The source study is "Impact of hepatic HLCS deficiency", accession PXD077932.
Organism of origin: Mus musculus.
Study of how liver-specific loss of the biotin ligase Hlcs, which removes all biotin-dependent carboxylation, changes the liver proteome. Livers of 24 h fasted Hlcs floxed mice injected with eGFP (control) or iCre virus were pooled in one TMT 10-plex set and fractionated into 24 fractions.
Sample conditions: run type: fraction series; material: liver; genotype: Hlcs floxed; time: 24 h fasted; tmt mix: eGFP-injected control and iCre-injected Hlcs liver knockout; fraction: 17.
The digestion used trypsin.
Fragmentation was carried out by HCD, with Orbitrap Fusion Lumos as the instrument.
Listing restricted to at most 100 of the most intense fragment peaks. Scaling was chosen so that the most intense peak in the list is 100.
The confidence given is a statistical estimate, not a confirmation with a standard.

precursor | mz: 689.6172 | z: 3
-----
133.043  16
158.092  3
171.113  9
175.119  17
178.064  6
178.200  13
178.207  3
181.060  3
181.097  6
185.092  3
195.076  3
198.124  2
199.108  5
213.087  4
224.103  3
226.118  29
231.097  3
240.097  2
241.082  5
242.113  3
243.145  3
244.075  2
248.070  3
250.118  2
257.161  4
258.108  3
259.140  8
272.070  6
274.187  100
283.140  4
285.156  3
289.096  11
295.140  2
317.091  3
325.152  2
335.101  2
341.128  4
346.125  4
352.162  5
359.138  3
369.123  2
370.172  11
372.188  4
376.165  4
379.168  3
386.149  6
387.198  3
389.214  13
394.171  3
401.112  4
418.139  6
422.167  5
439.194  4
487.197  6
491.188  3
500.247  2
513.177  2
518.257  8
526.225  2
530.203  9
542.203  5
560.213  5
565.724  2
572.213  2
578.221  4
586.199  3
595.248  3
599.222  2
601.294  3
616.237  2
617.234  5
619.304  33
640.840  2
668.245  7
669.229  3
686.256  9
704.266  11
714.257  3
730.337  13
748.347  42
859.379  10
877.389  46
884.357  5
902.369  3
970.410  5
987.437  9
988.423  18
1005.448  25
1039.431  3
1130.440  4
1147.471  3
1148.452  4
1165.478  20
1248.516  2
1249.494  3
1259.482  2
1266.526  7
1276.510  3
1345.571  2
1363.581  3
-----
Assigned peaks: {"175.12": "y1 +R", "274.19": "y2 +V", "389.21": "y3 +D", "518.26": "y4 +E", "619.30": "y5 +T", "748.35": "y6 +E", "877.39": "y7 +E", "439.19": "y7 2+", "1005.45": "y8 +Q", "1165.48": "y9 +C(cam)", "1266.53": "y10 +T", "1363.58": "y11 +P", "242.11": "b3 +SGP", "370.17": "b4 +Q", "530.20": "b5 +C(cam)", "617.23": "b6 +S", "704.27": "b7 +S", "902.37": "b9 +PT", "158.09": "y1-NH3", "257.16": "y2-NH3", "372.19": "y3-NH3", "500.25": "y4-H2O", "601.29": "y5-H2O", "730.34": "y6-H2O", "859.38": "y7-H2O", "987.44": "y8-H2O", "988.42": "y8-NH3", "1147.47": "y9-H2O", "1148.45": "y9-NH3", "1248.52": "y10-H2O", "1249.49": "y10-NH3", "1345.57": "y11-H2O", "224.10": "b3-H2O", "352.16": "b4-H2O", "513.18": "b5-NH3", "599.22": "b6-H2O", "686.26": "b7-H2O", "884.36": "b9-H2O", "171.11": "int PT-CO", "181.10": "int PT-H2O", "185.09": "int SP", "198.12": "int PQ-CO", "199.11": "int PT", "213.09": "int ET-H2O", "226.12": "int PQ", "231.10": "int ET", "240.10": "int QE-H2O", "248.07": "int C(cam)S", "258.11": "int QE", "283.14": "int GPQ", "289.10": "int QC(cam)", "317.09": "int C(cam)SS-H2O", "335.10": "int C(cam)SS", "341.13": "int PTC(cam)-H2O", "346.13": "int TED", "359.14": "int PTC(cam)", "386.15": "int PQC(cam)", "418.14": "int C(cam)QE", "487.20": "int PTC(cam)Q", "560.21": "int PQC(cam)SS", "616.24": "int PTC(cam)QE", "133.04": "immonium C(cam)"}
Shortlist:
1. SGPQC(cam)SSPTC(cam)QEETEDVR, probability 0.99
Theoretical neutral mass: 2065.8317 Da | Explained intensity: 81% | Bond coverage: 15 of 17 | Protein match: Palmdelphin (Palmd, Q9JHU2) | Position in protein: 379-396 | Taxon: Mus musculus | Measured neutral mass: 2065.830 Da | Residues the ladder does not order: S1-P3